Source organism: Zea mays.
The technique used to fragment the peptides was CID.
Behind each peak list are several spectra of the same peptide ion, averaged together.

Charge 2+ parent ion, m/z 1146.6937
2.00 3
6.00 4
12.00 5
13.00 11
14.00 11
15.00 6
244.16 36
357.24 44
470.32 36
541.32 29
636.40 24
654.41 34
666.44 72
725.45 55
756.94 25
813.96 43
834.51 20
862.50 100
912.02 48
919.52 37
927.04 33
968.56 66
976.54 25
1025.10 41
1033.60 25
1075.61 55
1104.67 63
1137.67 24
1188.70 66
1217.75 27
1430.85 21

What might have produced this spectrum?
LLGGVTIAHGGVLPNINPVLLPK (confident, 99%)

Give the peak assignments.
862.50 b9, 666.44 y6, 968.56 b20^2+, 1188.70 b13, 1104.67 y10, 725.45 b8, 1075.61 b12, 912.02 b19^2+, 357.24 y3, 813.96 b17^2+, 1025.10 b21^2+, 919.52 b10, 470.32 y4, 244.16 y2, 654.41 b7, 927.04 y18^2+, 541.32 b6, 1217.75 y11, 756.94 b16^2+, 976.54 b11, 1033.60 y21^2+, 636.40 b7-H2O, 1137.67 precursor-H2O^2+, 1430.85 y14, 834.51 a9

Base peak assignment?
m/z 862.50 is identified as b9, representing the first 9 residues (LLGGVTIAH), charge 1+.